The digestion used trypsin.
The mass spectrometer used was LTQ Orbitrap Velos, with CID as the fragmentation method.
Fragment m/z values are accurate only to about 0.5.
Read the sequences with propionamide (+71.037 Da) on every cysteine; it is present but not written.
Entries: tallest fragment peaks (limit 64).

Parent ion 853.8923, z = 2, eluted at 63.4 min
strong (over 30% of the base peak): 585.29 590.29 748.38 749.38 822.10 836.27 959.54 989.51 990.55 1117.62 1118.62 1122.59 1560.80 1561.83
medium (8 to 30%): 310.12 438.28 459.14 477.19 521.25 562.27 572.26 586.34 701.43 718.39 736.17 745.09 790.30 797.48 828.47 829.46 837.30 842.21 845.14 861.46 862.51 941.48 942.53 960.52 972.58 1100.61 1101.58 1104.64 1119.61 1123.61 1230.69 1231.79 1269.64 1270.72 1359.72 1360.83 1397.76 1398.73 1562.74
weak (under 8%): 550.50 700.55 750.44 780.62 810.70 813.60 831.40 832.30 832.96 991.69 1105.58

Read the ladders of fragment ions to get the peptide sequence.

For the precursor at m/z 853.8923 in charge state 2+, the neutral mass is 1705.770 Da.

The y series is read from the C-terminus and starts from water plus a proton (19.018):
y2 310.12: +291.10 = possibly K/Q + Y
y3 438.28: +128.16 = K/Q
y4 585.29: +147.01 = perhaps F, or M(+15.99)
y5 748.38: +163.09 = Y
y6 861.46: +113.08 = L/I
y7 989.51: +128.05 = K/Q
y8 1117.62: +128.11 = K/Q
y9 1230.69: +113.07 = L/I
y10 1359.72: +129.03 = E
Step from the last y ion to MH+: 347.06 = a gap (residues unknown)

b series, read from the N-terminus, starting from a proton (1.007):
b? 477.19: +476.18 = a gap (residues unknown)
b? 590.29: +113.10 = L/I
b? 718.39: +128.10 = K/Q
b? 959.54: +241.15 = possibly K/Q + L/I
b? 1122.59: +163.05 = Y
b? 1269.64: +147.05 = perhaps F, or M(+15.99)
b? 1397.76: +128.12 = K/Q
b? 1560.80: +163.04 = Y
Taking water and the last b ion from MH+ leaves 127.97 = K/Q

These steps get as far as <gap 347.06>EL(K/Q)(K/Q)LY<gap 147.05>(K/Q)Y(K/Q), leaving the gaps open. Leu and Ile weigh the same, so both are written L.

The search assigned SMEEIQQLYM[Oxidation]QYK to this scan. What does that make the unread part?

347.06: SME, 347.115 by calculation
147.05: M[Oxidation], 147.035 by calculation
The peptide's calculated mass is 1705.769 Da.

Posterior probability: 0.99
Peaks accounted for: 310.12 (y2) | 438.28 (y3) | 459.14 (b4-H2O) | 477.19 (b4) | 562.27 (a5) | 572.26 (b5-H2O) | 585.29 (y4) | 586.34 (y4+i) | 590.29 (b5) | 700.55 (b6-H2O) | 701.43 (b6-NH3) | 718.39 (b6) | 745.09 (y11^2) | 748.38 (y5) | 749.38 (y5+i) | 810.70 (y12^2) | 828.47 (b7-H2O) | 829.46 (b7-NH3) | 845.14 (parent-H2O^2) | 861.46 (y6) | 862.51 (y6+i) | 941.48 (b8-H2O) | 959.54 (b8) | 960.52 (b8+i) | 972.58 (y7-NH3) | 989.51 (y7) | 990.55 (y7+i) | 1100.61 (y8-NH3) | 1101.58 (y8-NH3+i) | 1104.64 (b9-H2O) | 1117.62 (y8) | 1118.62 (y8+i) | 1122.59 (b9) | 1123.61 (b9+i) | 1230.69 (y9) | 1231.79 (y9+i) | 1269.64 (b10) | 1270.72 (b10+i) | 1359.72 (y10) | 1360.83 (y10+i) | 1397.76 (b11) | 1398.73 (b11+i) | 1560.80 (b12) | 1561.83 (b12+i)